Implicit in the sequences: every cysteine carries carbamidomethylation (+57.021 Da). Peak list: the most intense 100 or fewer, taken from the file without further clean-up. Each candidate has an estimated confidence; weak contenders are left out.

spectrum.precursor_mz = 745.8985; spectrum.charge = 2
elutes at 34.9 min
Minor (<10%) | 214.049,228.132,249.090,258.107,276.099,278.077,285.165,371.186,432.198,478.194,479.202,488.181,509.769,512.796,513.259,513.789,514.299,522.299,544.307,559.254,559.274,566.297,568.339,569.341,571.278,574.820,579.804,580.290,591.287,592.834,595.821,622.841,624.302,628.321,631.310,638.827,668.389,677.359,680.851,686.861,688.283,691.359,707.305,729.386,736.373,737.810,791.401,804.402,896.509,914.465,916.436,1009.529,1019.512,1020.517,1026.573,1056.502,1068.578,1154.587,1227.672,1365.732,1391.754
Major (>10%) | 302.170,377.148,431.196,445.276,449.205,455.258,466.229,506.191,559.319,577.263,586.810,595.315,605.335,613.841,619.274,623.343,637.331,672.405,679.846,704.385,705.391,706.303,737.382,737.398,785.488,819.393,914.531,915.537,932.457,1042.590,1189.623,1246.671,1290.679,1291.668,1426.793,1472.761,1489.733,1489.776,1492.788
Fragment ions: internal IN at 228.132, internal TM[Oxidation] at 249.090, internal QE at 258.107, internal M[Oxidation]Q at 276.099, b3 at 302.170, internal TM[Oxidation]Q at 377.148, b4-H2O at 431.196, b4-H2O isotope at 432.198, y4 at 445.276, b4 at 449.205, internal LINN at 455.258, internal TM[Oxidation]QE at 506.191, y9-H2O²⁺ at 512.796, b5-H2O at 559.254, y5 at 559.319, b5 at 577.263, y10-NH3²⁺ at 586.810, y10²⁺ at 595.315, y10²⁺ isotope at 595.821, y11-NH3²⁺ at 637.331, y6 at 672.405, y12-NH3²⁺ at 686.861, b6 at 706.303, b6 isotope at 707.305, precursor-NH3²⁺ at 737.382, y7 at 785.488, a7 at 791.401, b7 at 819.393, y8-H2O at 896.509, b8-H2O at 914.465, y8 at 914.531, y8 isotope at 915.537, y9 at 1042.590, y10 at 1189.623, y11 at 1290.679
Leading candidate: TVTM[Oxidation]QELINNIAK - 0.99
Mass error: +1.0 ppm; Intensity explained: 52%; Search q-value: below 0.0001; Protein match: ATP synthase subunit beta (atpD, Q9A2V9); Order not shown by the fragments: T1-V2, N10-K13

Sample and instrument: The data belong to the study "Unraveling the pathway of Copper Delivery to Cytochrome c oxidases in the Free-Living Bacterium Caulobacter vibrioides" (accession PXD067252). Species of origin: Caulobacter vibrioides NA1000. Sample details: strain: NA1000; material: whole cells. The proteins had been digested by trypsin. Instrument used: timsTOF Pro.